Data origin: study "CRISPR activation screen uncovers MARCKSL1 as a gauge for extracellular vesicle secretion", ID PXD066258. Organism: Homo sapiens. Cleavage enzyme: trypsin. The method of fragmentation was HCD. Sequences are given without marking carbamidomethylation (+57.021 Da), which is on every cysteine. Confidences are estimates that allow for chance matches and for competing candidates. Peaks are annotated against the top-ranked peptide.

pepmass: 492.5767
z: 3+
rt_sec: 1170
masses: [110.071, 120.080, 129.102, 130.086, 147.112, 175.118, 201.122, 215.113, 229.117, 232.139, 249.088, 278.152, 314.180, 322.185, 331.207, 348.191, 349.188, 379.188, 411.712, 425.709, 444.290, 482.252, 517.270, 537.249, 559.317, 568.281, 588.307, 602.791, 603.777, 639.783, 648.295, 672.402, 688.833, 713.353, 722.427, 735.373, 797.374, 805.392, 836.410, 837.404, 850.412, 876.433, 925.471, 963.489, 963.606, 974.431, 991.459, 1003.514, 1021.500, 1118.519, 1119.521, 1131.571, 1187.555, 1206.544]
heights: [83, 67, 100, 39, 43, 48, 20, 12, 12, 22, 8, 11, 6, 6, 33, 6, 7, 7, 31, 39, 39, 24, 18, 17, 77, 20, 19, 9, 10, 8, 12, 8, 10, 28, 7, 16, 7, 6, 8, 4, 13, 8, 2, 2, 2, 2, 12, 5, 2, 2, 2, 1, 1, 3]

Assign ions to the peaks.
147.112 [y1 +K] | 805.392 [y6] | 876.433 [y7 +A] | 991.459 [y8 +D] | 1119.521 [y9 +Q] | 1206.544 [y10 +S] | 603.777 [y10^2+] | 688.833 [y12^2+ +GL] | 130.086 [y1-17] | 974.431 [y8-17] | 129.102 [a2]

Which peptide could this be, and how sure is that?
VGLSQDAQDQMRK
Assignment confidence: very high
Other possibilities: -

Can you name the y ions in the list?
y1, y6, y7, y8, y9, y10 and y12.

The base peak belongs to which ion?
mz=129.102; ion=a2; description=the first 2 residues (VG), charge 1+, minus CO

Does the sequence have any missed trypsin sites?
Missed cleavages: 1; C-terminal to R12.

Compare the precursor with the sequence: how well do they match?
The mass error is -7.8 ppm, as the calculated m/z is 492.5806.